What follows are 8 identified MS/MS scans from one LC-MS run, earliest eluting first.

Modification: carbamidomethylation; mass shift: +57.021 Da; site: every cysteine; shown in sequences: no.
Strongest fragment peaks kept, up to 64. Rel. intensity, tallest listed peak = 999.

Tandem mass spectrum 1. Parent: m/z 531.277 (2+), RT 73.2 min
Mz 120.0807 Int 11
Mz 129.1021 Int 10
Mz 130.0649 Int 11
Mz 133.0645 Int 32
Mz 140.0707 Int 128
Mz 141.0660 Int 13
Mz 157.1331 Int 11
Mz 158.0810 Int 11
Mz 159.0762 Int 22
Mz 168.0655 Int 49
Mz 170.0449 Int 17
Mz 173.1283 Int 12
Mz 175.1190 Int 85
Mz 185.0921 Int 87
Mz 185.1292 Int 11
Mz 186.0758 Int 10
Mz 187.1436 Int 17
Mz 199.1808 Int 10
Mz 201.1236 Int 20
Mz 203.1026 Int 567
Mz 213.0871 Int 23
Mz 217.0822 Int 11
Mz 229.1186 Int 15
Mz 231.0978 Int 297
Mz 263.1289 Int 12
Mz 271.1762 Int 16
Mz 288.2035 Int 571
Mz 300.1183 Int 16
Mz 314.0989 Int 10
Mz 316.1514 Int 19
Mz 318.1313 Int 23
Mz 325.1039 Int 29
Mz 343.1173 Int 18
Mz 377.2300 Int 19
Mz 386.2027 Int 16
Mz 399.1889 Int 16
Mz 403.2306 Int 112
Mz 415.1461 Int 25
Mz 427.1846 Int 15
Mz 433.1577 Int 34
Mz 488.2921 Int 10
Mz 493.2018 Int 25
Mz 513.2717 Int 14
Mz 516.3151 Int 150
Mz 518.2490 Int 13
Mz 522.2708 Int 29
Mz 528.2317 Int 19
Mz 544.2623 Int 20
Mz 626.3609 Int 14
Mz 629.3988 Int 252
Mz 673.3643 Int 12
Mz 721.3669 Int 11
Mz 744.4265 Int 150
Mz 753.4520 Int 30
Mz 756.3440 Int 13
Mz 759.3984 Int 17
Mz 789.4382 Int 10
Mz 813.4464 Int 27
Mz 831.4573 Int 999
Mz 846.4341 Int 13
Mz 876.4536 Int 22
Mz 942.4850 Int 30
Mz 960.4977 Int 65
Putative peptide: TESDLLDIR
Confidence in the match: secure
Theoretical neutral mass: 1060.5401 Da; Intensity explained: 82%; Cleavages seen: 8 of 8; Protein match: DNA-directed RNA polymerase subunit alpha (rpoA, P9WGZ1)
Peak identities:
y1 175.1190
int DL-28 201.1236
a2 203.1026
b2-18 213.0871
int ES 217.0822
int DL 229.1186
b2 231.0978
y2-17 271.1762
y2 288.2035
b3-18 300.1183
int SDL 316.1514
b3 318.1313
y3-17 386.2027
y3 403.2306
b4-18 415.1461
b4 433.1577
y4 516.3151
precursor-18(2+) 522.2708
b5-18 528.2317
y5 629.3988
y6 744.4265
b7-18 756.3440
y7-18 813.4464
y7 831.4573
y8-18 942.4850
y8 960.4977

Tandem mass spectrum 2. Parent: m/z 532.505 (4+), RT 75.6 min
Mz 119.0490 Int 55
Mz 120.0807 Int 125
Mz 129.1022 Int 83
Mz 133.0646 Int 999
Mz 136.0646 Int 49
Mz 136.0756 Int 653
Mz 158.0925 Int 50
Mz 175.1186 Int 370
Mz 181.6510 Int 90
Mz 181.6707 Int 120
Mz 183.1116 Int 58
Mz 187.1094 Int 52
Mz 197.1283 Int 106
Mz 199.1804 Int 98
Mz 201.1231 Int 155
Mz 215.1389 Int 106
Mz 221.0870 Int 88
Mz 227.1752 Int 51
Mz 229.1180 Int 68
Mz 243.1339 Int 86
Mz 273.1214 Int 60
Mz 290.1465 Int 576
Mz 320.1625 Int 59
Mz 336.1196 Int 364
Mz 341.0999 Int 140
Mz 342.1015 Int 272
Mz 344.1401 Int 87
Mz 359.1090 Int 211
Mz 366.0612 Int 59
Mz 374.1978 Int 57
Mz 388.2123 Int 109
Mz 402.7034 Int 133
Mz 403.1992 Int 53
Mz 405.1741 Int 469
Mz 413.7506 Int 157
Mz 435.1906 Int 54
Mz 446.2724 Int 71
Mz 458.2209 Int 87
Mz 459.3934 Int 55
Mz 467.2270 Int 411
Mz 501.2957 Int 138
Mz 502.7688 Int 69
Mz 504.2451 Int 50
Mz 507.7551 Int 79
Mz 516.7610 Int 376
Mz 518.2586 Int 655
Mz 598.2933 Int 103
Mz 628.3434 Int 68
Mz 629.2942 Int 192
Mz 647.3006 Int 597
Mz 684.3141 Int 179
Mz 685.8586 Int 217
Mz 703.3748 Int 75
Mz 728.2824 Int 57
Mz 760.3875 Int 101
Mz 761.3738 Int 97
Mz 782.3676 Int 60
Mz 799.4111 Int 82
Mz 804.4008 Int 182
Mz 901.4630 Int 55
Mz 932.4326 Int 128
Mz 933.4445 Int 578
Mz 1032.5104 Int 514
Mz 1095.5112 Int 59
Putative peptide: LHHISTDEVYGDLELDDR
Confidence in the match: secure
Theoretical neutral mass: 2125.9916 Da; Intensity explained: 66%; Cleavages seen: 12 of 17; Protein match: dTDP-glucose 4,6-dehydratase (rmlB, P9WN65)
Peak identities:
imm Y 136.0756
y1-17 158.0925
y1 175.1186
int IS-18 183.1116
int IS 201.1231
int LE-28 215.1389
int EV 229.1180
int LE 243.1339
y2-17 273.1214
y2 290.1465
int VYG 320.1625
int YGD 336.1196
b3 388.2123
b7(2+) 402.7034
y3 405.1741
int VYGD 435.1906
b8-18(2+) 458.2209
b8(2+) 467.2270
b4 501.2957
b9-18(2+) 507.7551
b9(2+) 516.7610
y4 518.2586
b10(2+) 598.2933
y5-18 629.2942
y5 647.3006
b12(2+) 684.3141
y6 760.3875
b7 804.4008
y8 932.4326
b8 933.4445
b9 1032.5104
y9 1095.5112

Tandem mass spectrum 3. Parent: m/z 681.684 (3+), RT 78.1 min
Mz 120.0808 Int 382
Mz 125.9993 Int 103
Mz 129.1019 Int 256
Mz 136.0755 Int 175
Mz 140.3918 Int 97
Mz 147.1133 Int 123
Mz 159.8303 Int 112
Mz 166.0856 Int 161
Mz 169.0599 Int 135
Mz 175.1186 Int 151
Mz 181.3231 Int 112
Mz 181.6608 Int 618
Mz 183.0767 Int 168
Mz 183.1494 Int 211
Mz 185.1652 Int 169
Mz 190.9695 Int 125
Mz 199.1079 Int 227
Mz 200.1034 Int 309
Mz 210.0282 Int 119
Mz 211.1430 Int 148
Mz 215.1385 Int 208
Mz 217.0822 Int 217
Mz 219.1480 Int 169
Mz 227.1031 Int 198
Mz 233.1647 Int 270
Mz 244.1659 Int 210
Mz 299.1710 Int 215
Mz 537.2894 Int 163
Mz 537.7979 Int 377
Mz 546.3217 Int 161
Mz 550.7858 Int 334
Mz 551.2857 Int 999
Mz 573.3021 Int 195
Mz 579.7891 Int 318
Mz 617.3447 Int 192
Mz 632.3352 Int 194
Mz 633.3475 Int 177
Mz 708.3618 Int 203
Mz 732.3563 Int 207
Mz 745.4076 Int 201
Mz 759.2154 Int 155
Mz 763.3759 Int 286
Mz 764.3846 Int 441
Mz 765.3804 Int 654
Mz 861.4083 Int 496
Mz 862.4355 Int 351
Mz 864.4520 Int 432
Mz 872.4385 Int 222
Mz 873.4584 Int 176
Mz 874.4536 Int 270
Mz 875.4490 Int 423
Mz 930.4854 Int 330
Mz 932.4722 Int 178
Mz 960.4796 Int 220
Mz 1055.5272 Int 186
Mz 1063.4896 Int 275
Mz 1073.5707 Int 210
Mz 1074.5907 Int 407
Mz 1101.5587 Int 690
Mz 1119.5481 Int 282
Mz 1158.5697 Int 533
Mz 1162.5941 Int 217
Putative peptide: QTLTEAQLPTVEDVNTQR
Confidence in the match: probable
Theoretical neutral mass: 2042.0280 Da; Intensity explained: 13%; Cleavages seen: 6 of 17; Protein match: ATP-dependent RNA helicase DeaD (deaD, P9WH05)
Peak identities:
y1 175.1186
y10(2+) 579.7891
y5 617.3447
y6 732.3563
y7 861.4083
y8 960.4796
y10 1158.5697

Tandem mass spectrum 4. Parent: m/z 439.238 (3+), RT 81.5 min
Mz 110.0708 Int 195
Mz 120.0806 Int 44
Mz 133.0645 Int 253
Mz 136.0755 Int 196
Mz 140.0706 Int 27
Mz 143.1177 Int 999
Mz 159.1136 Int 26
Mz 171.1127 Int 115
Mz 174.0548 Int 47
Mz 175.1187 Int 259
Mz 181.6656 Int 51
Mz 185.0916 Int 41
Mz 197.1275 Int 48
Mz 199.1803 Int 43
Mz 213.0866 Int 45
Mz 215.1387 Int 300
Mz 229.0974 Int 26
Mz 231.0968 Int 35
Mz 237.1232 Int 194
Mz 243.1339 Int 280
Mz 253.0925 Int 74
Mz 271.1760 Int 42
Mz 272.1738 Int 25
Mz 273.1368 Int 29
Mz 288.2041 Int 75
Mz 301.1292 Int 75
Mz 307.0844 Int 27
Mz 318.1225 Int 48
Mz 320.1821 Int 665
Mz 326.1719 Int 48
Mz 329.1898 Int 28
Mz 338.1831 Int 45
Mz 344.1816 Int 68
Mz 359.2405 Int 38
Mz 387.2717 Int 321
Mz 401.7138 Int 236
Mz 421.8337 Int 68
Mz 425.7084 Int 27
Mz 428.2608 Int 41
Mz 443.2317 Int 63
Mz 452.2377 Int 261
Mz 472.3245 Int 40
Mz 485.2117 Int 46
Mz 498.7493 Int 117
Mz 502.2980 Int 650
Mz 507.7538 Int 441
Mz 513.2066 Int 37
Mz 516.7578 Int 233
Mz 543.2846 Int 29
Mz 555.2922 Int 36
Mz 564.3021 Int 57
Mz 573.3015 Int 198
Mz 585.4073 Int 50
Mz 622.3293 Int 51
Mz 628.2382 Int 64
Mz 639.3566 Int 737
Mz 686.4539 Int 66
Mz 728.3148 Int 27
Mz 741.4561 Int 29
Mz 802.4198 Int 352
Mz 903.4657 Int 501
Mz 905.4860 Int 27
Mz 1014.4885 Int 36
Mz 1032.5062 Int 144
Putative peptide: GLLETYHDVLR
Confidence in the match: secure
Theoretical neutral mass: 1314.6932 Da; Intensity explained: 81%; Cleavages seen: 9 of 10; Protein match: Phosphoglycerate kinase (pgk, P9WID1)
Peak identities:
imm H 110.0708
imm Y 136.0755
a2 143.1177
b2 171.1127
y1 175.1187
int ET-18 213.0866
int LE-28 215.1387
int ET 231.0968
int LE 243.1339
int HD 253.0925
y2-17 271.1760
int YH-28 273.1368
y2 288.2041
int YH 301.1292
y5(2+) 320.1821
int LET-18 326.1719
int LET 344.1816
y3 387.2717
y6(2+) 401.7138
y7-18(2+) 443.2317
y7(2+) 452.2377
y4 502.2980
y8-18(2+) 507.7538
y8(2+) 516.7578
y9(2+) 573.3015
y5-17 622.3293
y5 639.3566
y6 802.4198
y7 903.4657
y8 1032.5062

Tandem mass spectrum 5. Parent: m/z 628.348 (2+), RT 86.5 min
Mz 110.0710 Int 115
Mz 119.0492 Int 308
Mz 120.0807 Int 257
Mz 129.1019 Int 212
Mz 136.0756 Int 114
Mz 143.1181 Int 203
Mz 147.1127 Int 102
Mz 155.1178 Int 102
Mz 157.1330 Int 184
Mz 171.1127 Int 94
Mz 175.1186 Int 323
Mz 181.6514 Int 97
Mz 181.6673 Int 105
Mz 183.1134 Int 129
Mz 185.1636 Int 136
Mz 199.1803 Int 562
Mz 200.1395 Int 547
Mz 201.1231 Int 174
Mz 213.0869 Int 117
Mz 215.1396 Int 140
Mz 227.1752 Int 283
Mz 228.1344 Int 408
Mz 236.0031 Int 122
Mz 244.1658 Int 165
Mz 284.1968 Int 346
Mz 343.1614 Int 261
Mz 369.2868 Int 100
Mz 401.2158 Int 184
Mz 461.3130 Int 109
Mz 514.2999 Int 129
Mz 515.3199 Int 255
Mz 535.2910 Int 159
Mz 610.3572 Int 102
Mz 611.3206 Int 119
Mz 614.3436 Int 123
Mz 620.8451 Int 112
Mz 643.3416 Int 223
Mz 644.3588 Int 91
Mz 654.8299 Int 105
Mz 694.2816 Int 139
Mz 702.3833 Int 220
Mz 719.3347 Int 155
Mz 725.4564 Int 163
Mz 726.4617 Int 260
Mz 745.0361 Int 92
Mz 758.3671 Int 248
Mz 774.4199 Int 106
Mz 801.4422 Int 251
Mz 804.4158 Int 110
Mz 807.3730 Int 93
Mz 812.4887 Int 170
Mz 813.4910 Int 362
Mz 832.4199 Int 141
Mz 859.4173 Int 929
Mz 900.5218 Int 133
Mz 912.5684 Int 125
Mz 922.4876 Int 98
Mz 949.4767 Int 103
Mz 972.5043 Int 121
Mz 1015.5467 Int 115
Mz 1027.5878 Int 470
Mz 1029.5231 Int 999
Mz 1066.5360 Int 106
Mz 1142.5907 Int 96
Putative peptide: LLGITDEIPER
Confidence in the match: secure
Theoretical neutral mass: 1254.6820 Da; Intensity explained: 33%; Cleavages seen: 8 of 10; Protein match: NADH-quinone oxidoreductase subunit D (nuoD, P9WJH5)
Peak identities:
y1 175.1186
a2 199.1803
b2 227.1752
b3 284.1968
y3 401.2158
y4 514.2999
y5 643.3416
y6 758.3671
y7 859.4173
y8 972.5043
y9 1029.5231
Likely also present: NLDVSPLPSLAK/2 at m/z 627.36, with y1 147.1127, b2 228.1344, b3 343.1614, y5 515.3199, y7 725.4564, y8 812.4887

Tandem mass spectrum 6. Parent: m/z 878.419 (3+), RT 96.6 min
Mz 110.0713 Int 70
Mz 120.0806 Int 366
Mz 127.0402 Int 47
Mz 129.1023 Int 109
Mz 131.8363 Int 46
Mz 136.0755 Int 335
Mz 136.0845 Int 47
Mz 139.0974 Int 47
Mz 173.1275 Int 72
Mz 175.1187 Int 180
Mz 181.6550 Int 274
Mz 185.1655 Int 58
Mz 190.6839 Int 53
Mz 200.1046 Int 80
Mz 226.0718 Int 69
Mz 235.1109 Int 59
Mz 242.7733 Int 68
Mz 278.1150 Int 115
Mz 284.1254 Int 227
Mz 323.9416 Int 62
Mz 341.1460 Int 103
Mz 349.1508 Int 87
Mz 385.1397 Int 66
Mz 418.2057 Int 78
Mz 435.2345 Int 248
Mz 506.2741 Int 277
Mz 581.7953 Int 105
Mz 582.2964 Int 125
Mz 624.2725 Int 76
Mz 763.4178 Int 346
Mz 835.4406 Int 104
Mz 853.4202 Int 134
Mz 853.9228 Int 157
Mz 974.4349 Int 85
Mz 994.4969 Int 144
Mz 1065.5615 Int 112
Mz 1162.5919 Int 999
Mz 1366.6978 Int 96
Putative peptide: GGYAQFGTGTAQQGFPADPYLAPYR
Confidence in the match: probable
Theoretical neutral mass: 2632.2347 Da; Intensity explained: 62%; Cleavages seen: 9 of 24; Protein match: Probable conserved transmembrane protein (Rv1072, O53420)
Peak identities:
imm F 120.0806
imm Y 136.0755
y1 175.1187
int AQ 200.1046
b3 278.1150
int PAD 284.1254
b4 349.1508
y3-17 418.2057
y3 435.2345
y4 506.2741
y10(2+) 581.7953
y10(2+) 13C 582.2964
b6 624.2725
y8 994.4969
y10 1162.5919
y12 1366.6978

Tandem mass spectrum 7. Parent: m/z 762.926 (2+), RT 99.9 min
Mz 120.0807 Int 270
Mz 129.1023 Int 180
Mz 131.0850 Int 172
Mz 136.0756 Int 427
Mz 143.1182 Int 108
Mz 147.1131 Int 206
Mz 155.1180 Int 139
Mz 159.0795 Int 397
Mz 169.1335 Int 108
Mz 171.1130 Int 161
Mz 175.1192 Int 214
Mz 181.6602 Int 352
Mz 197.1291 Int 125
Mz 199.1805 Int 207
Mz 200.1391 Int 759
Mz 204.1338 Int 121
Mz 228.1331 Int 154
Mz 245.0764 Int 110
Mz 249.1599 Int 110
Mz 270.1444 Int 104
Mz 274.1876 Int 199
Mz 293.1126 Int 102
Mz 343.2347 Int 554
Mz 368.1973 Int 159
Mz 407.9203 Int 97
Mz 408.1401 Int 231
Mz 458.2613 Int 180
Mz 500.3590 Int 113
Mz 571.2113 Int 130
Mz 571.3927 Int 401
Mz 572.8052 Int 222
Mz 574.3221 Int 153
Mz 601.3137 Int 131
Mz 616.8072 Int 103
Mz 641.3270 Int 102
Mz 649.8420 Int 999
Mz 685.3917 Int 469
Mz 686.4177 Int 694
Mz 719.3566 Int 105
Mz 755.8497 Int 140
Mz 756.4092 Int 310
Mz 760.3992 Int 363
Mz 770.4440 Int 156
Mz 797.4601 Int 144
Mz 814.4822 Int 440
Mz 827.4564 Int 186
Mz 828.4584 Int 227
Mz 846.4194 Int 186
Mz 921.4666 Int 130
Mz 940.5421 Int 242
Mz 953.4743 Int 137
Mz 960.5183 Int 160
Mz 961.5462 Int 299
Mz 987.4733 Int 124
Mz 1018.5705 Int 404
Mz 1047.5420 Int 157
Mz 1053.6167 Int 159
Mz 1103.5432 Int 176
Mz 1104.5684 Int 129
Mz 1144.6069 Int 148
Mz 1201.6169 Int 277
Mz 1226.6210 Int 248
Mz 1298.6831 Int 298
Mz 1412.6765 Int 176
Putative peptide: IIPGPSSLWLDAAGK
Confidence in the match: secure
Theoretical neutral mass: 1523.8348 Da; Intensity explained: 25%; Cleavages seen: 9 of 14; Protein match: KsdD-like steroid dehydrogenase Rv0785 (Rv0785, P71838)
Peak identities:
y1-18 129.1023
y1 147.1131
a2 199.1805
y2 204.1338
y11(2+) 572.8052
y6 574.3221
y12(2+) 601.3137
y13-17(2+) 641.3270
y13(2+) 649.8420
y7 760.3992
y9 960.5183
y10 1047.5420
y11 1144.6069
y12 1201.6169
y13 1298.6831

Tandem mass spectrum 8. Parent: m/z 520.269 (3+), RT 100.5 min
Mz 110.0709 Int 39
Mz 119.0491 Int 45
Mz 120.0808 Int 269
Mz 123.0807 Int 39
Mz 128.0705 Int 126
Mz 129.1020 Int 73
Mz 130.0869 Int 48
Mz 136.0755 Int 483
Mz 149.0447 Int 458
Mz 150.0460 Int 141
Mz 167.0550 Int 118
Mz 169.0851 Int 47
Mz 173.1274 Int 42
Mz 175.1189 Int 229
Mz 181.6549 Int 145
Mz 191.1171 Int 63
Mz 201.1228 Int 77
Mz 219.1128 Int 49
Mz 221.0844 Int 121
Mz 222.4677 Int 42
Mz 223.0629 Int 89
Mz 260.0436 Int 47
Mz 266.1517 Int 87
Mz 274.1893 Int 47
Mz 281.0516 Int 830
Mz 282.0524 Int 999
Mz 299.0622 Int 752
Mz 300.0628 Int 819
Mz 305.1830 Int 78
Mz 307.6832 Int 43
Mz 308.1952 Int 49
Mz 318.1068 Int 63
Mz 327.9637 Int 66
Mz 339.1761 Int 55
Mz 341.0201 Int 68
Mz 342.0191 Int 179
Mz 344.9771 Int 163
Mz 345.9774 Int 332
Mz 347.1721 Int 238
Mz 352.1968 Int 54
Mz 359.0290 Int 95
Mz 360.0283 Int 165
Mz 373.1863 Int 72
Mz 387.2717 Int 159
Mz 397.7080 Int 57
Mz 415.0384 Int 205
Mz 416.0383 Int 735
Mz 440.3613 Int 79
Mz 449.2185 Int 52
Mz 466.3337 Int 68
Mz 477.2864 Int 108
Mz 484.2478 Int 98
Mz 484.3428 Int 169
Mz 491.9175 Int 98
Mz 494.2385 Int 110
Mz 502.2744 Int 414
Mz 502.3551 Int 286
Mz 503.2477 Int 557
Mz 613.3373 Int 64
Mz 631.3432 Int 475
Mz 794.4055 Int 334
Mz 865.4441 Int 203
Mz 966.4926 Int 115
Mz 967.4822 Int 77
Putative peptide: FAQFVTAYEDIVR
Confidence in the match: secure
Theoretical neutral mass: 1557.7827 Da; Intensity explained: 23%; Cleavages seen: 10 of 12; Protein match: Multifunctional 2-oxoglutarate metabolism enzyme (kgd, P9WIS5)
Peak identities:
imm F 120.0808
imm Y 136.0755
y1 175.1189
a2 191.1171
b2 219.1128
y2 274.1893
b3 347.1721
y3 387.2717
y6(2+) 397.7080
b4 494.2385
y5-18 613.3373
y5 631.3432
y6 794.4055
y7 865.4441
y8 966.4926

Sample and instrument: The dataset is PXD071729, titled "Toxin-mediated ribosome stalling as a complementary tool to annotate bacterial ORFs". Sample source (organism): Mycobacterium tuberculosis H37Rv. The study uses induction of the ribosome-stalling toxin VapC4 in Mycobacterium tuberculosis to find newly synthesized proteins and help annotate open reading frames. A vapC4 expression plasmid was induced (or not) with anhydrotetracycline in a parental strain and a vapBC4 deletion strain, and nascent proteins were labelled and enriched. The digesting enzyme was trypsin. The instrument used was Orbitrap Eclipse.